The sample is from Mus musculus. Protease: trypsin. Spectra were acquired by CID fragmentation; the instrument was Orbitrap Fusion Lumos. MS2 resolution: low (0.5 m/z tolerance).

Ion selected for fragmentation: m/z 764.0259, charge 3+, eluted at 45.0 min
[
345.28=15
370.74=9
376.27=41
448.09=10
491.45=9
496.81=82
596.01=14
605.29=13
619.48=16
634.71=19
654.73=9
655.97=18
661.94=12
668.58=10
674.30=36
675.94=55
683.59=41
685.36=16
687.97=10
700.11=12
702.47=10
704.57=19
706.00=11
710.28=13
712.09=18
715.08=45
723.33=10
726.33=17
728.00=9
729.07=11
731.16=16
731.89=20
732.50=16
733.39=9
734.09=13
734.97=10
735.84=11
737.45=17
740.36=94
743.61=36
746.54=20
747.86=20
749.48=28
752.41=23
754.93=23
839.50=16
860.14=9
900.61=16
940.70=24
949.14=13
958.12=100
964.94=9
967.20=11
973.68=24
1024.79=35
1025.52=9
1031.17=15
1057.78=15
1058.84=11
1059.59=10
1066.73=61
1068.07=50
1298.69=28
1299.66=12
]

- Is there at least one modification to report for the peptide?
  Yes, the peptide has a TMT 6/10/11-plex tag on the N-terminus, carbamidomethylation on C2 and a TMT 6/10/11-plex tag on K15.

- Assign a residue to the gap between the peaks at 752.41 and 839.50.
  Here the gap is 87.09, a match for serine (S) with its residue mass of 87.03.

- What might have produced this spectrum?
  [TMT6plex]-DC[Carbamidomethyl]SREDTQETSFNDK[TMT6plex]
Certainty: near certain, 99%

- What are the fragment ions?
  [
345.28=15 b1
370.74=9 ?
376.27=41 y1
448.09=10 ?
491.45=9 y2
496.81=82 b6++
596.01=14 ?
605.29=13 y3
619.48=16 ?
634.71=19 ?
654.73=9 ?
655.97=18 ?
661.94=12 ?
668.58=10 ?
674.30=36 ?
675.94=55 b9++
683.59=41 ?
685.36=16 ?
687.97=10 ?
700.11=12 ?
702.47=10 ?
704.57=19 ?
706.00=11 ?
710.28=13 ?
712.09=18 ?
715.08=45 ?
723.33=10 ?
726.33=17 b10++
728.00=9 ?
729.07=11 ?
731.16=16 ?
731.89=20 ?
732.50=16 ?
733.39=9 ?
734.09=13 ?
734.97=10 ?
735.84=11 ?
737.45=17 ?
740.36=94 ?
743.61=36 ?
746.54=20 ?
747.86=20 ?
749.48=28 ?
752.41=23 y4
754.93=23 ?
839.50=16 y5
860.14=9 ?
900.61=16 b13++
940.70=24 y6
949.14=13 b14-H2O++
958.12=100 b14++
964.94=9 ?
967.20=11 ?
973.68=24 y14++
1024.79=35 ?
1025.52=9 ?
1031.17=15 ?
1057.78=15 ?
1058.84=11 ?
1059.59=10 ?
1066.73=61 ?
1068.07=50 ?
1298.69=28 y9
1299.66=12 y9 isotope
]

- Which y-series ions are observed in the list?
  y1, y2, y3, y4, y5, y6, y9 and y14.

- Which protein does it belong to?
  Neutrophilic granule protein (Ngp, O08692), residues 118 to 132.